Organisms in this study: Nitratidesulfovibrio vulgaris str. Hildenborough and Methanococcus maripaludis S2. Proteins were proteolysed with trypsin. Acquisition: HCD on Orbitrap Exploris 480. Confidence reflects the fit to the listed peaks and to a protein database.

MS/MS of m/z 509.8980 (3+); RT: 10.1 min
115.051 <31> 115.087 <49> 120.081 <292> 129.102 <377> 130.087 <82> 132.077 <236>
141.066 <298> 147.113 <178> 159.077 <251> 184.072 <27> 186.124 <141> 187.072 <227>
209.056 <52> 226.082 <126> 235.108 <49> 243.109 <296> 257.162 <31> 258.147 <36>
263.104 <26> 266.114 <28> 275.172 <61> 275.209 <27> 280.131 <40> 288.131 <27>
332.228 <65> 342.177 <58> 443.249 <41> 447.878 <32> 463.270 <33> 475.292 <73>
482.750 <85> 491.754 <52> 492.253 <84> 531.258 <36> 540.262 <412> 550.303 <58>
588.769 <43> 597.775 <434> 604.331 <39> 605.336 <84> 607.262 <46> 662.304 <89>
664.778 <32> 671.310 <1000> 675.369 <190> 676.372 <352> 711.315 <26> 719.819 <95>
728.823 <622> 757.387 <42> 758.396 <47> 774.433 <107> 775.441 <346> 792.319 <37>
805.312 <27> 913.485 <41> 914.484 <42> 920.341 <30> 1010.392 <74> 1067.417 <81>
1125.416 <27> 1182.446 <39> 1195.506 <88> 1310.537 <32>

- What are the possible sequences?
  ADFDDREESMGKK, probability 0.99

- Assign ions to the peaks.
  [(671.31, "y11++"), (728.82, "y12++"), (597.78, "y10++"), (540.26, "y9++"), (129.10, "y1-H2O"), (120.08, "immonium F"), (159.08, "a2"), (187.07, "b2"), (147.11, "y1"), (186.12, "int(GK)"), (719.82, "y12-H2O++"), (662.30, "y11-H2O++"), (482.75, "y8++"), (130.09, "y1-NH3"), (332.23, "y3"), (550.30, "y5"), (235.11, "int(DF-CO)"), (588.77, "y10-H2O++"), (531.26, "y9-H2O++"), (463.27, "y4"), (447.88, "y11+++"), (275.21, "y2"), (263.10, "int(DF)")]
Likely co-fragmented peptide: NQVAESIQK (2+), giving b2 243.11, y2 275.17, b3 342.18, y4 475.29, y5 604.33, y6 675.37, y7 774.43